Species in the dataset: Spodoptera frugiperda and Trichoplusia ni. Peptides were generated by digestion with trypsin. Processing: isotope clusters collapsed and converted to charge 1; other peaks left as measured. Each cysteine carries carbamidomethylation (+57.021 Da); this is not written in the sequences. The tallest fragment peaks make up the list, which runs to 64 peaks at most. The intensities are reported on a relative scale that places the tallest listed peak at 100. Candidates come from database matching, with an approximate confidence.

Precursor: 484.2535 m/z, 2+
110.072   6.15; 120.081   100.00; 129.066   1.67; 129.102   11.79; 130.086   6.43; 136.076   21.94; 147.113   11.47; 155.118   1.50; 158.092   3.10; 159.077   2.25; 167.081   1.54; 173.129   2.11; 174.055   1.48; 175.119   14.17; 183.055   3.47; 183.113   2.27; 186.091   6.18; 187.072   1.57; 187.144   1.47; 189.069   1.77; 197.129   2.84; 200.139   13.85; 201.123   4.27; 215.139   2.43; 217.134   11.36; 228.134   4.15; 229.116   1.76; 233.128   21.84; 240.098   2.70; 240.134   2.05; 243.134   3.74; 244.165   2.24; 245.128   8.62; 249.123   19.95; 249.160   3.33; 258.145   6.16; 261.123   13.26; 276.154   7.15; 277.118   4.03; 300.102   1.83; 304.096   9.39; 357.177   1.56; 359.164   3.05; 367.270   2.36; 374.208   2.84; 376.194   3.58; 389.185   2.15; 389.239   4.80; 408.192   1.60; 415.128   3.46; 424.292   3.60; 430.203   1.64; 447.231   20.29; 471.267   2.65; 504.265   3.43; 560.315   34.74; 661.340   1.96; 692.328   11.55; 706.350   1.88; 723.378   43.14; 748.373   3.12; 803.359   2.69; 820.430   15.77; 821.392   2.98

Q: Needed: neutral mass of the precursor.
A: 966.492 Da, the result of (m/z minus 1.00728) times 2.

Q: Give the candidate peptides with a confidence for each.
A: FPYLANSR
Estimated confidence: firm, 99%
Alternatives: none close

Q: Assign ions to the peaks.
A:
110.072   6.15 unknown; 120.081   100.00 imm. F; 129.066   1.67 unknown; 129.102   11.79 unknown; 130.086   6.43 unknown; 136.076   21.94 imm. Y; 147.113   11.47 unknown; 155.118   1.50 unknown; 158.092   3.10 y1-NH3; 159.077   2.25 unknown; 167.081   1.54 unknown; 173.129   2.11 unknown; 174.055   1.48 unknown; 175.119   14.17 y1; 183.055   3.47 unknown; 183.113   2.27 unknown; 186.091   6.18 unknown; 187.072   1.57 unknown; 187.144   1.47 unknown; 189.069   1.77 unknown; 197.129   2.84 unknown; 200.139   13.85 unknown; 201.123   4.27 unknown; 215.139   2.43 unknown; 217.134   11.36 a2; 228.134   4.15 unknown; 229.116   1.76 unknown; 233.128   21.84 int. PY-CO; 240.098   2.70 unknown; 240.134   2.05 unknown; 243.134   3.74 unknown; 244.165   2.24 unknown; 245.128   8.62 b2; 249.123   19.95 unknown; 249.160   3.33 unknown; 258.145   6.16 unknown; 261.123   13.26 int. PY; 276.154   7.15 unknown; 277.118   4.03 unknown; 300.102   1.83 unknown; 304.096   9.39 unknown; 357.177   1.56 unknown; 359.164   3.05 y3-NH3; 367.270   2.36 unknown; 374.208   2.84 int. PYL; 376.194   3.58 y3; 389.185   2.15 unknown; 389.239   4.80 unknown; 408.192   1.60 b3; 415.128   3.46 unknown; 424.292   3.60 unknown; 430.203   1.64 y4-NH3; 447.231   20.29 y4; 471.267   2.65 unknown; 504.265   3.43 unknown; 560.315   34.74 y5; 661.340   1.96 unknown; 692.328   11.55 unknown; 706.350   1.88 b6; 723.378   43.14 y6; 748.373   3.12 unknown; 803.359   2.69 unknown; 820.430   15.77 y7; 821.392   2.98 unknown

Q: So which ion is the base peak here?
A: The ion imm. F accounts for m/z 120.081: the immonium ion of phenylalanine.